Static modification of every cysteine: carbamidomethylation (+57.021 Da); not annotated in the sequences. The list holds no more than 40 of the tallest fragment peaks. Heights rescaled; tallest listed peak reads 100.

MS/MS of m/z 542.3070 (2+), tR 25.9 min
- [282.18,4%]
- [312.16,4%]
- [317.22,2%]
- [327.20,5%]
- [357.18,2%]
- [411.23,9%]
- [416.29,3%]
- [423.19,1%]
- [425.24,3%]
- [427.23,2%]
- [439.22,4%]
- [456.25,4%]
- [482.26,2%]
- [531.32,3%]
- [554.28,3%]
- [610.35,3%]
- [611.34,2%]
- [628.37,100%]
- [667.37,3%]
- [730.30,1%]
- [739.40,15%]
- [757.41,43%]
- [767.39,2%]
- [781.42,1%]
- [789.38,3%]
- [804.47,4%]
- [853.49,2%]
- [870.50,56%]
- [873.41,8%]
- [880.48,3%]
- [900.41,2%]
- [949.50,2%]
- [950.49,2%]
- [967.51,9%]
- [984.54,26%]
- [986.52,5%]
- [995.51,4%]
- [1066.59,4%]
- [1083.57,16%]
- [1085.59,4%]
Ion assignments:
317.22 → y3
416.29 → y4
531.32 → y5
628.37 → y6
757.41 → y7
870.50 → y8
984.54 → y9
327.20 → b3
456.25 → b4
767.39 → b7
880.48 → b8
610.35 → y6-18
611.34 → y6-17
739.40 → y7-18
967.51 → y9-17
439.22 → b4-17
425.24 → int. PDVL
482.26 → int. PDVLG
Assignment: VNLEPDVLGK
Confidence: near certain, 99%
Mods: none
Formula: C48H82N12O16
Calculated mass: 1082.5972 Da
Bonds covered: 8 of 9
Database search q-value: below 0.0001

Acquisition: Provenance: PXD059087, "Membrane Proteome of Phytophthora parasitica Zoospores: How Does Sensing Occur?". The origin of the sample is Phytophthora nicotianae. Sample details: material: zoospore flagella membrane fraction; time: zoospore stage; medium: V8 liquid medium, then 2% water agar for 7 days, zoospores released in water; extract: membrane-enriched (Mem-PER), SDS-PAGE gel band in-gel tryptic digest. The digestion used trypsin. Data were collected on timsTOF Pro.